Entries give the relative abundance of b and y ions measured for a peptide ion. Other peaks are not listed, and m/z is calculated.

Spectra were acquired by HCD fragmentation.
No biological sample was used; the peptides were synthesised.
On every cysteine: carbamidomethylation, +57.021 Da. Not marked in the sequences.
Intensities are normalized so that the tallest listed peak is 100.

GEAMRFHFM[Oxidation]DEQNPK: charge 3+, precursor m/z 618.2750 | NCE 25
244.166 : 50% "y(2)"
415.192 : 100% "b(7)^2"
488.727 : 50% "b(8)^2"
512.724 : 50% "y(8)^2"
619.758 : 50% "b(10)^2"
805.330 : 100% "b(13)^2"
829.377 : 50% "b(7)"
833.877 : 100% "y(13)^2"

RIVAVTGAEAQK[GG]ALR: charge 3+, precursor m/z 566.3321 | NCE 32
175.119 : 46% "y(1)"
288.203 : 47% "y(2)"
320.711 : 5% "b(6)^2"
349.221 : 9% "b(7)^2"
359.240 : 49% "y(3)"
384.740 : 16% "b(8)^2"
400.741 : 20% "y(6)^2"
440.298 : 44% "b(4)"
539.366 : 63% "b(5)"
579.815 : 8% "y(10)^2"
601.378 : 84% "y(4)"
640.414 : 28% "b(6)"
697.436 : 100% "b(7)"
729.437 : 74% "y(5)"
768.473 : 77% "b(8)"
800.474 : 96% "y(6)"
897.515 : 70% "b(9)"
929.516 : 42% "y(7)"
968.552 : 25% "b(10)"
1000.553 : 13% "y(8)"
1057.575 : 15% "y(9)"
1096.611 : 10% "b(11)"

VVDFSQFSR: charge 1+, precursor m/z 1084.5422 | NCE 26
175.119 : 7% "y(1)"
262.151 : 2% "y(2)"
409.219 : 3% "y(3)"
461.239 : 2% "b(4)"
537.278 : 2% "y(4)"
548.271 : 2% "b(5)"
624.310 : 3% "y(5)"
676.330 : 5% "b(6)"
771.378 : 100% "y(6)"
823.398 : 5% "b(7)"
886.405 : 3% "y(7)"
910.430 : 2% "b(8)"